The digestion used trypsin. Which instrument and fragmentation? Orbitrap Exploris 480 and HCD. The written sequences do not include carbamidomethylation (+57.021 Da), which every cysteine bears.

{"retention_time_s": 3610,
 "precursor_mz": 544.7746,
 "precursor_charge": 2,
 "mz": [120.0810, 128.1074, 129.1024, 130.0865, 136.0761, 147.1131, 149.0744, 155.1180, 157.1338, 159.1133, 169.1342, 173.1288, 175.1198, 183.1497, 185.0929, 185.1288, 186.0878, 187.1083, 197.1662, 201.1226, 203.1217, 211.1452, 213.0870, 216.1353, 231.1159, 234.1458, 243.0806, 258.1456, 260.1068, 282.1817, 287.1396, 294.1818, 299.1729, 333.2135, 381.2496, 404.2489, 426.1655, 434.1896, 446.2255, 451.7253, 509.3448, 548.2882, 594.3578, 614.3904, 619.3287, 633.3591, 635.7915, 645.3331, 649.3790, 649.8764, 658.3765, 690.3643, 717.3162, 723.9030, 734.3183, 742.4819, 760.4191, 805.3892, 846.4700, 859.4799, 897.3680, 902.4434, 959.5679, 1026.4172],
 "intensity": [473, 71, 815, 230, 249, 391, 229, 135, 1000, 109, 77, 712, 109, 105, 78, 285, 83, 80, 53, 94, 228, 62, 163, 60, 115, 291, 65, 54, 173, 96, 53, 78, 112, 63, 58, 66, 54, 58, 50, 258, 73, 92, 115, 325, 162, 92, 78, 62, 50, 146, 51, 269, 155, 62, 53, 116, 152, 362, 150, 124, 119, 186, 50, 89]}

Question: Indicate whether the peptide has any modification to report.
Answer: No, there is none to report.

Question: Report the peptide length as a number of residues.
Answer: Residues: 10.

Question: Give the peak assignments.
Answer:
a2: 159.1133
y1: 175.1198
b2: 187.1083
y8^2: 451.7253
y4: 548.2882
y5: 619.3287
y6: 690.3643
y7: 805.3892
y8: 902.4434

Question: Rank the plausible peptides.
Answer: VSPDAAEMLR
Posterior probability: 99%
Other contenders: none close
Another precursor seems to contribute: AIMQSGSTLKPIAVSK (3+, m/z 544.31): y1 147.1131, b2 185.1288, y2 234.1458, y3 333.2135, y4 404.2489, y6 614.3904, y7 742.4819